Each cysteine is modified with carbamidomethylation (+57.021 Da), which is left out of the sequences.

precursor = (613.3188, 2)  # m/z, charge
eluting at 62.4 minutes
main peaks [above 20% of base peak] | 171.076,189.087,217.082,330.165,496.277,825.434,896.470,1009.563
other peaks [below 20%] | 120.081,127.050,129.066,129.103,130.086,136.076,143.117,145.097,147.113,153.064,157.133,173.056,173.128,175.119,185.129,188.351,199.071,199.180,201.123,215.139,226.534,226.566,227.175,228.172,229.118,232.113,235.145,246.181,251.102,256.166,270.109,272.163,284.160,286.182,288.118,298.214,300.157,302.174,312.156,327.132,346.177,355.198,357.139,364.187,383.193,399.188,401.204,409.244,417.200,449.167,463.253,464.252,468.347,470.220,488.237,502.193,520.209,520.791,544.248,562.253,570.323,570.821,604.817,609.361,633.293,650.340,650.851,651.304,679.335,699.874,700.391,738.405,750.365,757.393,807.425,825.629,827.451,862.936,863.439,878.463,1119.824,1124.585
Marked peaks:
147.113: y1 +K
246.181: y2 +V
409.244: y3 +Y
496.277: y4 +S
609.361: y5 +L
738.405: y6 +E
825.434: y7 +S
896.470: y8 +A
1009.563: y9 +L
1124.585: y10 +D
217.082: b2 +TD
330.165: b3 +L
401.204: b4 +A
488.237: b5 +S
129.103: y1-H2O
130.086: y1-NH3
228.172: y2-H2O
807.425: y7-H2O
878.463: y8-H2O
199.071: b2-H2O
312.156: b3-H2O
383.193: b4-H2O
470.220: b5-H2O
189.087: a2
302.174: a3
157.133: internal LA-CO
173.128: internal LS-CO
185.129: internal LA
201.123: internal LS
229.118: internal DL
251.102: internal SY
270.109: internal ASE-H2O
272.163: internal LAS
288.118: internal ASE
300.157: internal DLA
346.177: internal LSY-H2O
364.187: internal LSY
417.200: internal SELS
463.253: internal LSYV
136.076: immonium Y
Sequences that fit: {"TDLASELSYVK": "99%"}
Chemical formula: C54H88N12O20
Monoisotopic mass: 1224.6238 Da
Cleavages seen: 10 of 10
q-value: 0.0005
From protein: cellulase (FOMPIDRAFT_100175, S8EE09)
Neutral mass: 1224.623 Da
Peptide ends: one end was not made by the enzyme
Stretches of unproven order: none

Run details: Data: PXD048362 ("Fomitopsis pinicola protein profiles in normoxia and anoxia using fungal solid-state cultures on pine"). The sample is from Fomitopsis pinicola. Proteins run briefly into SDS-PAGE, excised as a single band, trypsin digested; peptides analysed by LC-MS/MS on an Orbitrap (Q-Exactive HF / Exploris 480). Digestion of the proteins employed trypsin. Tandem mass spectra were obtained on Orbitrap Exploris 480.